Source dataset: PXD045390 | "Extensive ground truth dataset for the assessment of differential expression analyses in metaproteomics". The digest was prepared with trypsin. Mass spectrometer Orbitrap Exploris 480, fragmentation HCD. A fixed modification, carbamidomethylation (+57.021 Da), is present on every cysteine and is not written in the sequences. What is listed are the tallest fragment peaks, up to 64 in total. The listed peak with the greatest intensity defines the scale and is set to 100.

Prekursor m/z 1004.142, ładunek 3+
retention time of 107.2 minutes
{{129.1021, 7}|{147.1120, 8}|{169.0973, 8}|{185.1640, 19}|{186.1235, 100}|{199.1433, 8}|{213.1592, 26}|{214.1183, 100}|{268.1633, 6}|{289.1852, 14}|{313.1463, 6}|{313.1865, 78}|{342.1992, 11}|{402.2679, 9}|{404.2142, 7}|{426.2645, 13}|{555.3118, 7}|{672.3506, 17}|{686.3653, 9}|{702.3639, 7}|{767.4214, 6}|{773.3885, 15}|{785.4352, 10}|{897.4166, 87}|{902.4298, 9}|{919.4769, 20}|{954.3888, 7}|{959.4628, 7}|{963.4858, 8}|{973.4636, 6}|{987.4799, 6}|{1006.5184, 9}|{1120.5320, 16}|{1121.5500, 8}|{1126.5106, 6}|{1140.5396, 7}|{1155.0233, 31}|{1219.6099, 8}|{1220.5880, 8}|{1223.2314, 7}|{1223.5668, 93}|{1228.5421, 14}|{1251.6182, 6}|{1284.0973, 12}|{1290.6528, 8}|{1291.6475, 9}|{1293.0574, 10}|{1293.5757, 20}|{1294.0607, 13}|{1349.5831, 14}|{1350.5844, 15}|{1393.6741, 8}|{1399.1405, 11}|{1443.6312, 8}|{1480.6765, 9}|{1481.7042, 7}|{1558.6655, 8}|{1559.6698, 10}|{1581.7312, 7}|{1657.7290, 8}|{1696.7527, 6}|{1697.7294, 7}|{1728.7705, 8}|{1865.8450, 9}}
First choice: NVVIEFPSMQHAVDCYNSPEYQIAAK
Est. probability: 99%
Modified residues: only the fixed ones; Elemental formula: C133H200N34O42S2; Cleavages seen: 15 of 25; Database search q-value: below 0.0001; Order taken from the database: N1-V2, P7-Q10, C15-N17, P19-Q22
Peak assignments:
b(2)	214.1183
a(2)	186.1235
b(3)	313.1865
y(20)^2	1155.0233
int(VI)	213.1592
y(8)	919.4769
int(VI-28)	185.1640
y(21)^2	1228.5421
y(3)	289.1852
y(23)^2	1349.5831
b(4)	426.2645
y(24)^2	1399.1405
int(VIE)	342.1992
y(13) isotope	1559.6698
y(22)^2	1293.0574
y(16)	1865.8450
y(4)	402.2679
y(9)	1006.5184
y(12)	1443.6312
y(1)	147.1120
y(14)	1657.7290
int(VV)	199.1433
y(15)	1728.7705
y(13)	1558.6655
b(5)	555.3118
b(6)	702.3639
y(1)-18	129.1021